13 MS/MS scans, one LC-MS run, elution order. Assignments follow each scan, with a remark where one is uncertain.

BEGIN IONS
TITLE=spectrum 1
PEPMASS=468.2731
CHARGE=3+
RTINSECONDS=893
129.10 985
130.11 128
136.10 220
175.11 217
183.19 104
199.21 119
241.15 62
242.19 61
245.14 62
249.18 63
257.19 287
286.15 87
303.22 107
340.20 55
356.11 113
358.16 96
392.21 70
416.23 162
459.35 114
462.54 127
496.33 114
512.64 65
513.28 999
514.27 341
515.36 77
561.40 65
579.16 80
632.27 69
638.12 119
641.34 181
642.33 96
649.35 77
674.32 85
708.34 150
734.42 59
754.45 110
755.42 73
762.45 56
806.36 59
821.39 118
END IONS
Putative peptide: KEDLYIKPIQR (low, 50%); or KEDLYLKPIQR (low, 50%)
I/L variants: identical fragment masses.
Labelled peaks under the best match: 136.10 is imm(Y) | 175.11 is y1+ | 241.15 is b2-NH3+ | 257.19 is y4++ | 286.15 is y2-NH3+ | 303.22 is y2+ | 356.11 is b3-NH3+ | 416.23 is y3+ | 459.35 is y7++ | 462.54 is precursor-H2O+++ | 496.33 is y4-NH3+ | 513.28 is y4+ | 514.27 is y4+ M+1 | 632.27 is b5-NH3+ | 638.12 is y10++ | 641.34 is y5+ | 642.33 is y5+ M+1 | 649.35 is b5+ | 754.45 is y6+ | 762.45 is b6+

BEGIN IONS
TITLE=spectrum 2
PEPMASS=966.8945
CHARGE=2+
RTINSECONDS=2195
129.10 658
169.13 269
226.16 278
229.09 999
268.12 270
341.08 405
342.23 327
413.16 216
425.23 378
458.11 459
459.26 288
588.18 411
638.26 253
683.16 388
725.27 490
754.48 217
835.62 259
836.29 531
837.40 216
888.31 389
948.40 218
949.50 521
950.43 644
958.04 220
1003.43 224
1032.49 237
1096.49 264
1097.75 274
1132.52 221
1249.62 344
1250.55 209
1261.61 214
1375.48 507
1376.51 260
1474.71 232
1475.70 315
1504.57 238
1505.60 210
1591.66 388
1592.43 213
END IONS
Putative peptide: NNLSENEEDYHYCFR (very high, 99%)
Modified residues: none
Theoretical neutral mass: 1931.7744 Da
Cleavages seen: 11 of 14
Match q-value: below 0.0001
Labelled peaks: 229.09 is b2+ | 425.23 is y3+ | 588.18 is y4+ | 725.27 is y5+ | 888.31 is y6+ | 958.04 is precursor-H2O++ | 1003.43 is y7+ | 1132.52 is y8+ | 1261.61 is y9+ | 1375.48 is y10+ | 1376.51 is y10+ M+1 | 1504.57 is y11+ | 1505.60 is y11+ M+1 | 1591.66 is y12+

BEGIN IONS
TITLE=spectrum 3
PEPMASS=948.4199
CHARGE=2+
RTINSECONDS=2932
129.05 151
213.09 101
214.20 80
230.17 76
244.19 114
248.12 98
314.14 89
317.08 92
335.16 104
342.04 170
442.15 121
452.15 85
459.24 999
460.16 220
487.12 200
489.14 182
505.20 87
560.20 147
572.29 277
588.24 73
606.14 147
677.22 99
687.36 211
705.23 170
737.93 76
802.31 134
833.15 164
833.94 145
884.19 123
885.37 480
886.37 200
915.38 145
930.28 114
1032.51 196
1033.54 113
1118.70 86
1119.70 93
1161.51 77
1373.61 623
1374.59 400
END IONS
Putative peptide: SCGSSTPDEFPTDIPNTK (very high, 99%)
Modified residues: none
Theoretical neutral mass: 1894.8255 Da
Cleavages seen: 9 of 17
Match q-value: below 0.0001
Labelled peaks: 129.05 is y1-H2O+ | 248.12 is y2+ or b3+ | 317.08 is b4-H2O+ | 335.16 is b4+ | 442.15 is y4-NH3+ | 459.24 is y4+ | 460.16 is y4+ M+1 | 505.20 is b6-H2O+ | 572.29 is y5+ | 687.36 is y6+ | 737.93 is y13++ | 885.37 is y8+ | 886.37 is y8+ M+1 | 1032.51 is y9+ | 1033.54 is y9+ M+1 | 1161.51 is y10+ | 1373.61 is y12+ | 1374.59 is y12+ M+1

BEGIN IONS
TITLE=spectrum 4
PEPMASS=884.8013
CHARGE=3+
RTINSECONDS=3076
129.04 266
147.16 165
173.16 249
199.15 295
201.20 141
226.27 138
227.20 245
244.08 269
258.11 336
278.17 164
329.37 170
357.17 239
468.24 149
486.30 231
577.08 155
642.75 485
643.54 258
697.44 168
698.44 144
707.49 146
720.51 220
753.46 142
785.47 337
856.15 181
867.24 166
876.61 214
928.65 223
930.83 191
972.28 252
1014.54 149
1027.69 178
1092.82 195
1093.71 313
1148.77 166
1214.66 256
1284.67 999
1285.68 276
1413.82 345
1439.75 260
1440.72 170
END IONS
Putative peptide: LLLQNQSSTNNPGASIALARPNMNK (high, 90%)
Modified residues: none
Theoretical neutral mass: 2651.3813 Da
Cleavages seen: 8 of 24
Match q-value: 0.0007
Labelled peaks: 129.04 is y1-H2O+ | 147.16 is y1+ | 199.15 is a2+ | 227.20 is b2+ | 244.08 is y2-NH3+ | 468.24 is b4+ | 720.51 is y14++ | 928.65 is y18++ | 972.28 is y19++ | 1014.54 is y9+ | 1092.82 is y21++ | 1214.66 is y11+ | 1439.75 is y14+ | 1440.72 is y14+ M+1

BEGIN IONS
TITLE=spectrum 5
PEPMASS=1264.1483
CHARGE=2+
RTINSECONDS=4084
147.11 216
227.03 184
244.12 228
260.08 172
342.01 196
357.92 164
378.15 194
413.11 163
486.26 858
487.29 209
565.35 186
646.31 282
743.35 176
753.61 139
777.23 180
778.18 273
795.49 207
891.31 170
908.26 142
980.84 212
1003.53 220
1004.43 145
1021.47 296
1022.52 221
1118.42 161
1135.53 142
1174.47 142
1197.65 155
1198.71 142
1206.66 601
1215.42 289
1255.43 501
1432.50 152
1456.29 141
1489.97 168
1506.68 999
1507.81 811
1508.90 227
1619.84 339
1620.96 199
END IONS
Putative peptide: TEFTQGMILPTANGVSHTGVPEIK (high, 90%)
Modified residues: none
Theoretical neutral mass: 2526.2788 Da
Cleavages seen: 9 of 23
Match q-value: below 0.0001
Labelled peaks: 147.11 is y1+ | 260.08 is y2+ | 378.15 is b3+ | 486.26 is y4+ | 487.29 is y4+ M+1 | 646.31 is b6-H2O+ | 743.35 is y7+ | 777.23 is b7-H2O+ | 778.18 is b7-NH3+ | 795.49 is b7+ | 891.31 is b8-NH3+ | 908.26 is b8+ | 1003.53 is b9-H2O+ | 1021.47 is b9+ | 1022.52 is b9+ M+1 | 1118.42 is b10+ | 1255.43 is precursor-H2O++ | 1506.68 is y15+ | 1507.81 is y15+ M+1 | 1619.84 is y16+ | 1620.96 is y16+ M+1

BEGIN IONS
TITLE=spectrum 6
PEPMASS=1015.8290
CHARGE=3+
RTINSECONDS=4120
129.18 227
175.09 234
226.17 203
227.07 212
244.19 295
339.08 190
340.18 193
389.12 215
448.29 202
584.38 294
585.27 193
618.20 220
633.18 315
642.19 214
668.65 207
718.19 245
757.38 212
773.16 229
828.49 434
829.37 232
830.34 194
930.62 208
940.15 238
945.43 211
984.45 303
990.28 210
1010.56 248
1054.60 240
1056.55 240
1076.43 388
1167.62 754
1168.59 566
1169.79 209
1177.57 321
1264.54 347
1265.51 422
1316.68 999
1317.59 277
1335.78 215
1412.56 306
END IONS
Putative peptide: IRPNYLAPELPAVAEFSTSESMGHSADR (very high, 99%)
Modified residues: none
Theoretical neutral mass: 3044.4662 Da
Cleavages seen: 13 of 27
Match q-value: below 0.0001
Labelled peaks: 175.09 is y1+ | 448.29 is y4+ | 584.38 is b10++ | 585.27 is y5+ | 633.18 is b11++ or y12++ | 642.19 is y6+ | 668.65 is b12++ | 718.19 is b13++ | 757.38 is b6+ | 828.49 is b7+ | 829.37 is b7+ M+1 | 940.15 is y18++ | 1054.60 is b9+ | 1076.43 is y10+ | 1167.62 is b10+ | 1168.59 is b10+ M+1 | 1177.57 is y11+ | 1264.54 is y12+ | 1335.78 is b12+

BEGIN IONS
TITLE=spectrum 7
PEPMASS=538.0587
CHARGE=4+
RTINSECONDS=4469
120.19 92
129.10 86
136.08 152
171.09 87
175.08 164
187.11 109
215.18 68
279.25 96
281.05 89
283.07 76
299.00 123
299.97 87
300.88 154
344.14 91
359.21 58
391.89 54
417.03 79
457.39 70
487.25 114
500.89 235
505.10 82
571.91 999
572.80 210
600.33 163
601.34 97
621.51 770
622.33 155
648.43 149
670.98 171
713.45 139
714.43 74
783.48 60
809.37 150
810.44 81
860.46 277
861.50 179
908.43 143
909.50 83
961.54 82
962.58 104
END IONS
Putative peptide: LKQEYFVVAASLQDIIRR (high, 90%)
Modified residues: none
Theoretical neutral mass: 2148.2055 Da
Cleavages seen: 7 of 17
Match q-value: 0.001
Labelled peaks: 120.19 is imm(F) | 136.08 is imm(Y) | 175.08 is y1+ | 279.25 is y4++ | 457.39 is y7++ | 500.89 is y8++ | 571.91 is y10++ | 621.51 is y11++ | 670.98 is y12++ | 783.48 is y6-NH3+ | 809.37 is b6+ | 810.44 is b6+ M+1 | 908.43 is b7+ | 909.50 is b7+ M+1

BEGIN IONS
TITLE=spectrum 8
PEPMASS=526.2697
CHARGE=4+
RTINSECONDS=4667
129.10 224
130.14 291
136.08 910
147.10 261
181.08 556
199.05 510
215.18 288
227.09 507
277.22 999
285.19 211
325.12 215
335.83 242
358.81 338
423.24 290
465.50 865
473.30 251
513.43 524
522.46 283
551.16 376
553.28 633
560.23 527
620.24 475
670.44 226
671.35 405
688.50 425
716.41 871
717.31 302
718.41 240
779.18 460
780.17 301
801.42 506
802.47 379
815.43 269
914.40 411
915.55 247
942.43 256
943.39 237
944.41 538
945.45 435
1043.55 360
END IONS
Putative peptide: EDPARIDYVELLQHFEK (very high, 99%)
Modified residues: none
Theoretical neutral mass: 2101.0480 Da
Cleavages seen: 9 of 16
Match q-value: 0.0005
Labelled peaks: 129.10 is y1-H2O+ | 130.14 is y1-NH3+ | 136.08 is imm(Y) | 147.10 is y1+ | 227.09 is b2-H2O+ | 285.19 is b5++ | 423.24 is y3+ | 522.46 is y8++ | 560.23 is y4+ | 620.24 is y15+++ | 670.44 is y5-H2O+ | 688.50 is y5+ | 801.42 is y6+ | 914.40 is y7+ | 915.55 is y7+ M+1 | 942.43 is b8-H2O+ | 1043.55 is y8+

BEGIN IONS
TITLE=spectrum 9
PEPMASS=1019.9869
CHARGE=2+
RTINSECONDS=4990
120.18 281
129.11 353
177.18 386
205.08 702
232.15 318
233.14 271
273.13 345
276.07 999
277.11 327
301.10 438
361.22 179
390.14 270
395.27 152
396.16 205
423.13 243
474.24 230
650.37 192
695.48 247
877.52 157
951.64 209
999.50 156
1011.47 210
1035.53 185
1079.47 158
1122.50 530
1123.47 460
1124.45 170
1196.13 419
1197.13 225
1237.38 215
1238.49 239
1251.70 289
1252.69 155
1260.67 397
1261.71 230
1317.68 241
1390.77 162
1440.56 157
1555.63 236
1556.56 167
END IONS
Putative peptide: HYLDFINHYADLFNEK (high, 90%)
Modified residues: none
Theoretical neutral mass: 2037.9585 Da
Cleavages seen: 6 of 15
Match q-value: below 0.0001
Labelled peaks: 120.18 is imm(F) | 129.11 is y1-H2O+ | 273.13 is a2+ | 276.07 is y2+ | 301.10 is b2+ | 390.14 is y3+ | 396.16 is b3-H2O+ | 650.37 is y5+ | 695.48 is b11++ | 951.64 is y15++ | 999.50 is y8+

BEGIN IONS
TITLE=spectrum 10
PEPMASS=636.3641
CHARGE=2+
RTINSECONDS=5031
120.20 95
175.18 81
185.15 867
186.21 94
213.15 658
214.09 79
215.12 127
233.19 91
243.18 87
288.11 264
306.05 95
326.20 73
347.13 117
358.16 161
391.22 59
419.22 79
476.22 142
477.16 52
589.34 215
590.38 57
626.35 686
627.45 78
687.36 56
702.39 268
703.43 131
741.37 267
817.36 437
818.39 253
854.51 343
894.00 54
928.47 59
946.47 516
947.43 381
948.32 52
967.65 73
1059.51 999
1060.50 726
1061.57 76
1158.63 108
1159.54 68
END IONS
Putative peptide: IVIEDLLEATR (very high, 99%)
Modified residues: none
Theoretical neutral mass: 1270.7133 Da
Cleavages seen: 9 of 10
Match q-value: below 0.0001
Labelled peaks: 175.18 is y1+ | 185.15 is a2+ | 213.15 is b2+ | 326.20 is b3+ | 347.13 is y3+ | 476.22 is y4+ | 477.16 is y4+ M+1 | 589.34 is y5+ | 590.38 is y5+ M+1 | 702.39 is y6+ | 703.43 is y6+ M+1 | 817.36 is y7+ | 818.39 is y7+ M+1 | 928.47 is y8-H2O+ | 946.47 is y8+ | 947.43 is y8+ M+1 | 1059.51 is y9+ | 1060.50 is y9+ M+1 | 1158.63 is y10+ | 1159.54 is y10+ M+1

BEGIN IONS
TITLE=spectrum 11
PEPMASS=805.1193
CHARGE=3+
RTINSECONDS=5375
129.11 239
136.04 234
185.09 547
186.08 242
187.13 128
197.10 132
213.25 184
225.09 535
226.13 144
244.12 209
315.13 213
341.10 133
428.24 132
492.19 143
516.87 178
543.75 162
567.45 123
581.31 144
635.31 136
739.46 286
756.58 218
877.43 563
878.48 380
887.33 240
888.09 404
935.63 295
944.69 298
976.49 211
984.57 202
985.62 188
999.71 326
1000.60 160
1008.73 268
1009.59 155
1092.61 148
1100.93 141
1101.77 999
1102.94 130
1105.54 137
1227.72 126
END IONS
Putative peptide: VLGQEIAFTEVNKEVIQNIIR (high, 90%)
Modified residues: none
Theoretical neutral mass: 2412.3377 Da
Cleavages seen: 5 of 20
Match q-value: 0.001
Labelled peaks: 185.09 is a2+ | 213.25 is b2+ | 428.24 is y7++ | 739.46 is y6-NH3+ | 756.58 is y6+ | 877.43 is b16-H2O++ or b16-NH3++ | 984.57 is y8+ | 999.71 is y17-H2O++ | 1008.73 is y17++

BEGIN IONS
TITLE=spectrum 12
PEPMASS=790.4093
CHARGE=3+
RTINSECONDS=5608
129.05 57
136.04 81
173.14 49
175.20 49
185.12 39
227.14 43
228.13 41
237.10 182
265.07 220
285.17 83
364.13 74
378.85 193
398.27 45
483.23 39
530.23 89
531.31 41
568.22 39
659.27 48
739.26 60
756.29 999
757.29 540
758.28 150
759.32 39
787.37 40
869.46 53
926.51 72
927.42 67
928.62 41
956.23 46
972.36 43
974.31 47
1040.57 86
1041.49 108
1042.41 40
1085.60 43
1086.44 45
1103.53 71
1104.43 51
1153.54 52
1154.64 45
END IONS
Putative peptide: TYVYNYEGIILNGIPENGLAR (very high, 99%)
Modified residues: none
Theoretical neutral mass: 2368.2063 Da
Cleavages seen: 11 of 20
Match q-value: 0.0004
Labelled peaks: 136.04 is imm(Y) | 175.20 is y1+ | 237.10 is a2+ | 265.07 is b2+ | 364.13 is b3+ | 378.85 is y7++ | 398.27 is y4-H2O+ | 530.23 is y5+ | 531.31 is y5+ M+1 | 568.22 is y11-H2O++ | 659.27 is y6+ | 739.26 is y7-NH3+ | 756.29 is y7+ | 757.29 is y7+ M+1 | 787.37 is b6-NH3+ | 869.46 is y8+ | 926.51 is y9+ | 972.36 is b8-H2O+ | 1040.57 is y10+ | 1086.44 is b9-NH3+ | 1103.53 is b9+ | 1104.43 is b9+ M+1 | 1153.54 is y11+ | 1154.64 is y11+ M+1

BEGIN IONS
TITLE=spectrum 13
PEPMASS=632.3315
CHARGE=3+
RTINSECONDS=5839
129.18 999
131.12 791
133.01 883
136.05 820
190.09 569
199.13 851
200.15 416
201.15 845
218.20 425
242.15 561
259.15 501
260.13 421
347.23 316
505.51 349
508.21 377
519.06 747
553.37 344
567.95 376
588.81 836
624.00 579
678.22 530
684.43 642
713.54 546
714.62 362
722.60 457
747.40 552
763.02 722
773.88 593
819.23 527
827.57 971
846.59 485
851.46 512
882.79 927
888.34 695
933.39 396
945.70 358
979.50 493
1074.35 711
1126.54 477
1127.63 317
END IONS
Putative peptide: LQEVADLFKEVFEEAK (very high, 99%)
Modified residues: none
Theoretical neutral mass: 1893.9724 Da
Cleavages seen: 10 of 15
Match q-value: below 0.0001
Labelled peaks: 129.18 is y1-H2O+ | 218.20 is y2+ | 242.15 is b2+ | 347.23 is y3+ | 678.22 is y11++ | 713.54 is y12++ | 722.60 is y6+ | 763.02 is y13++ | 827.57 is y14++ | 851.46 is y7+ | 979.50 is y8+ | 1126.54 is y9+ | 1127.63 is y9+ M+1

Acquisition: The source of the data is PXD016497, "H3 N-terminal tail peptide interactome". Species of origin: Xenopus laevis. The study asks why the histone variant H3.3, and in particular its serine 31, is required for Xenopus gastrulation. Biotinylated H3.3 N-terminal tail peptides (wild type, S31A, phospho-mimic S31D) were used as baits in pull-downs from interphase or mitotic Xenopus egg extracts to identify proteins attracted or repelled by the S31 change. Experimental condition: material: egg extract; extract: biotinylated H3.3 N-terminal tail peptide pull-down, streptavidin beads. The protease here was trypsin. Instrument: Orbitrap Fusion; fragmentation: HCD. The fragment scans are low resolution (about ±0.5 m/z).